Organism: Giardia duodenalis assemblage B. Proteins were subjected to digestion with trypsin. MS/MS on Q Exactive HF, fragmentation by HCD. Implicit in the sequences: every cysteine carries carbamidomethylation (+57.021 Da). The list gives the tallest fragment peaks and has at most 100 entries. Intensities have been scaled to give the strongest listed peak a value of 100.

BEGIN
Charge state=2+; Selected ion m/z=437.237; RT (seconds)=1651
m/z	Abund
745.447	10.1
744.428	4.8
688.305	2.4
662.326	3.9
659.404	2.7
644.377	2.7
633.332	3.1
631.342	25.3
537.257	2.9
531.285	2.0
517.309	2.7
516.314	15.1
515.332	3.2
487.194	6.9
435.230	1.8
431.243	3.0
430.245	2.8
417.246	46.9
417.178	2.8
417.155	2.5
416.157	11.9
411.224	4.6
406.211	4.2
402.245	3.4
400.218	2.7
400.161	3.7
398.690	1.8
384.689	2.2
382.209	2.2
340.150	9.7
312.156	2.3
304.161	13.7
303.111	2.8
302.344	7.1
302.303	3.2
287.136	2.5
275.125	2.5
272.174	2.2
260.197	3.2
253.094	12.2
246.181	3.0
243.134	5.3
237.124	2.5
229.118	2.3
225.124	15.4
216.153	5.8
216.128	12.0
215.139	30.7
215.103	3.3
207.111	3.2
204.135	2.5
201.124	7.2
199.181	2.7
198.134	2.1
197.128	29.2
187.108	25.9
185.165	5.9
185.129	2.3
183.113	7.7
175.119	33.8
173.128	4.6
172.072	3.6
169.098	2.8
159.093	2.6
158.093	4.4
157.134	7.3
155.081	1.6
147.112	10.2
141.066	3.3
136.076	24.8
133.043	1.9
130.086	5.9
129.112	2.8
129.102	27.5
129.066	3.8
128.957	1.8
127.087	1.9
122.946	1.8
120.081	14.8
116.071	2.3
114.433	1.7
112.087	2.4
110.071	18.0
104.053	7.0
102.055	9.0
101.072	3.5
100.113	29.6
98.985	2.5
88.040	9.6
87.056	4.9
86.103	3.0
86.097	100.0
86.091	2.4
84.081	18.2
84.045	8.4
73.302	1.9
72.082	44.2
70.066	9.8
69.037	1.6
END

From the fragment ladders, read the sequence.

The precursor's neutral mass is 872.459 Da, given m/z 437.237 and charge 2+.

The y series is read from the C-terminus and starts from water plus a proton (19.018):
y1 175.119: +156.101 = R
y2 304.161: +129.042 = E
y3 417.246: +113.085 = L/I
y4 516.314: +99.068 = V
y5 631.342: +115.028 = D
y6 744.428: +113.086 = L/I
How far from the last y ion to MH+? 129.04 = E

The peptide that matches is ELDVLER, with a calculated mass of 872.460 Da. Caveat: nothing in these steps tells L from I.

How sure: near certain
Peak labels: imm(V) at 72.082 | imm(E-H2O) at 84.045 | imm(L/I) at 86.097 | imm(D) at 88.040 | a1 at 102.055 | imm(R-NH3) at 112.087 | imm(R) at 129.112 | y1-NH3 at 158.093 | y1 at 175.119 | int DV-CO at 187.108 | int LD-CO at 201.124 | int DV at 215.103 | a2 at 215.139 | b2-H2O at 225.124 | int LD at 229.118 | b2 at 243.134 | y2-NH3 at 287.136 | y2 at 304.161 | b3-H2O at 340.150 | y3-NH3 at 400.218 | y3 at 417.246 | y4 at 516.314 | y5 at 631.342 | y6 at 744.428